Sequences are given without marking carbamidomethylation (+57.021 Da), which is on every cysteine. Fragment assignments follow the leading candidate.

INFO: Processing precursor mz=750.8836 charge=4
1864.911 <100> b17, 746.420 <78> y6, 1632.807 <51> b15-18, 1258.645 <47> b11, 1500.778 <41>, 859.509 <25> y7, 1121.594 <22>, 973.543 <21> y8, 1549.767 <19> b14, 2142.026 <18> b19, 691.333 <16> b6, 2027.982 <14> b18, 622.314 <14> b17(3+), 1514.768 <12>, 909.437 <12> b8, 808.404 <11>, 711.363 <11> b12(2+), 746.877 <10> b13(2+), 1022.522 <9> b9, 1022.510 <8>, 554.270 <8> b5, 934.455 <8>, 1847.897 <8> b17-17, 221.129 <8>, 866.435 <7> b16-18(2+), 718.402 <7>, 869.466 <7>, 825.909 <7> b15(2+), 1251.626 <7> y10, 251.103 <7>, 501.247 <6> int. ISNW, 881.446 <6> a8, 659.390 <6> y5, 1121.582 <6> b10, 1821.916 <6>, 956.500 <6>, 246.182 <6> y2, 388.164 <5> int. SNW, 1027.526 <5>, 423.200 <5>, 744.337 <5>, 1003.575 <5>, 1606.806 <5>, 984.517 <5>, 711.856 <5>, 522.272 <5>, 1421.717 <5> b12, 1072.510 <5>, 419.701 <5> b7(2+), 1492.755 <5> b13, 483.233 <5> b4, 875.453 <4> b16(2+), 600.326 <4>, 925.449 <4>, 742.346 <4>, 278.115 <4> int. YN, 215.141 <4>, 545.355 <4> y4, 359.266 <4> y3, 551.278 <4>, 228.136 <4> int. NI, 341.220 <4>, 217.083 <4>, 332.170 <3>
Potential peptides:
  [+43.0058]-GRPEAHFALVHYAGTVDYNISNWLVK (85%)
Elemental formula: C138H202N38O38
Monoisotopic mass: 2999.5042 Da
Precursor error: +0.4 ppm
Intensity explained: 72%
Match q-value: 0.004
Observed mass: 2999.505 Da

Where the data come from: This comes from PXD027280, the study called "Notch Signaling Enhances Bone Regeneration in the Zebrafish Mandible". Source species: Danio rerio. Proteins were cut into peptides with trypsin. Instrument = Q Exactive HF. Multiply charged fragments may be listed at their singly charged m/z, since the data were charge-deconvoluted.